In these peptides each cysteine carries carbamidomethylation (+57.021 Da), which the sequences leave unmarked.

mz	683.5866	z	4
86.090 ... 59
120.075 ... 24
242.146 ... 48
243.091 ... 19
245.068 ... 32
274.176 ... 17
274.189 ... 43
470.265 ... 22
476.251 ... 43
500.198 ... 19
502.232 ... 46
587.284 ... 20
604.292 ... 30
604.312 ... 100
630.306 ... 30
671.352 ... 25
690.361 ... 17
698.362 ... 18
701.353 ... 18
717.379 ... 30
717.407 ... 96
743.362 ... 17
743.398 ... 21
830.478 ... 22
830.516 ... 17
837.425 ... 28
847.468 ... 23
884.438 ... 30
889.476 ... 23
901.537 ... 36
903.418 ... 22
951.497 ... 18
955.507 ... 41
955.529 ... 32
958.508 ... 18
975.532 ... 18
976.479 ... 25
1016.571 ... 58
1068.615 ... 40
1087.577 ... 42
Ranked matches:
* LQMEAGLCEEQLNQADALLQSDVR, highly likely, 90%
PTMs: only the fixed ones
Elemental formula: C112H187N33O42S2
Error: +8.1 ppm
Protein match: Plectin (PLEC, Q15149)
Residues: 538-561
Protein's organism: Homo sapiens
Neutral mass: 2730.317 Da
Order not shown by the fragments: L1-Q2, M3-E4, A5-L7, E9-Q14, A15-A17, S21-D22, V23-R24
Marked peaks: {"b2": 242.146, "y2": 274.189, "y4": 476.251, "b4": 502.232, "y5-NH3": 587.284, "y5": 604.312, "y6": 717.379, "b7": 743.362, "y7": 830.478, "b8": 903.418, "y10": 1087.577}

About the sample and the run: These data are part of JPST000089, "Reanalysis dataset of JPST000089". Organism: Homo sapiens. Sample conditions: strain: TIG-120; material: dermal fibroblast cells. The protease used was trypsin. Data acquired on TripleTOF 5600.